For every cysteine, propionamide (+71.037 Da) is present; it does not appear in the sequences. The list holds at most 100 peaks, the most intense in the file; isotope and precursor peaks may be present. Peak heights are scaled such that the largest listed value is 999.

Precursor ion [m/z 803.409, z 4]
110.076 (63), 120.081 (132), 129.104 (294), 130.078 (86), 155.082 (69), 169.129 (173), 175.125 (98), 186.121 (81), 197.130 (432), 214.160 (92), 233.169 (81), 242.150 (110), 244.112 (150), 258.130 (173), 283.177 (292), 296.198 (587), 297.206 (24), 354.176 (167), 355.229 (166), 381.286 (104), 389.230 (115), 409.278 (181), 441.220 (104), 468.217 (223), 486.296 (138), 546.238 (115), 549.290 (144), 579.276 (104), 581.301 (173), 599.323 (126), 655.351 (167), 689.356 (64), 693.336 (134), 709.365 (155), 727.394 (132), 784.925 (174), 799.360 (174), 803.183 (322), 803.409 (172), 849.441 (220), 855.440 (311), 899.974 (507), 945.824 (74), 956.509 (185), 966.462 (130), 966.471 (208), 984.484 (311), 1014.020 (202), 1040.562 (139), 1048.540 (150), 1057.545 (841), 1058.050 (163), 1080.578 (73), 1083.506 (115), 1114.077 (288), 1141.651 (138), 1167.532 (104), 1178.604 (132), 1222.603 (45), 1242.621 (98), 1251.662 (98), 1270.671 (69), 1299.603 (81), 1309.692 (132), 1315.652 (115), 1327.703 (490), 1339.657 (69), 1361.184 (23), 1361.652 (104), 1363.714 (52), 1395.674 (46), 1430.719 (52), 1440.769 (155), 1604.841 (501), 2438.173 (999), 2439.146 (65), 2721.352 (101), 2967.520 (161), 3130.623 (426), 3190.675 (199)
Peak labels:
655.35  y5
1040.56  y9
1141.65  y10 +T
1270.67  y11 +E
1327.70  y12 +G
1440.77  y13 +I
784.93  y14++ +Q
849.44  y15++ +E
899.97  y16++ +T
956.51  y17++ +L
1014.02  y18++ +D
1057.55  y19++ +S
1114.08  y20++ +I
1242.62  y22++ +QE
2967.52  y26
599.32  b5
855.44  b7 +QQ
984.48  b8 +E
549.29  b9++ +I
1299.60  b11 +SD
1178.60  b21++
129.10  y1-H2O
186.12  y3-H2O++
1309.69  y12-H2O
1048.54  y19-H2O++
354.18  b3-H2O
468.22  b4-H2O
581.30  b5-H2O
709.37  b6-H2O
966.46  b8-H2O
1395.67  b12-NH3
803.41  precursor++++
242.15  internal LQ
1058.05  y19++ 13C
Top candidate: ENKNLQQEISDLTEQIGETGKSIHELEK
Probability: 50%
Lower-ranked matches: ENKNLQQEISDLTEQIGESGKTIHELEK, probability 45%
More than one peptide fits the precursor and some of the fragments.

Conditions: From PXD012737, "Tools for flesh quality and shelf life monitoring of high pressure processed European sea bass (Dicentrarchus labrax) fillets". Sample from Dicentrarchus labrax. The study tests how high pressure processing (600 MPa, 25 °C, 5 min) affects the quality and shelf life of European sea bass fillets stored at 2 °C, compared with unprocessed control fillets. Label-free SWATH-MS proteomics was run on pooled myofibrillar and sarcoplasmic protein extracts from control and processed fillets after short-term and long-term storage. Conditions of this sample: run type: pooled QC. The protease here was trypsin. Which instrument? TripleTOF 5600.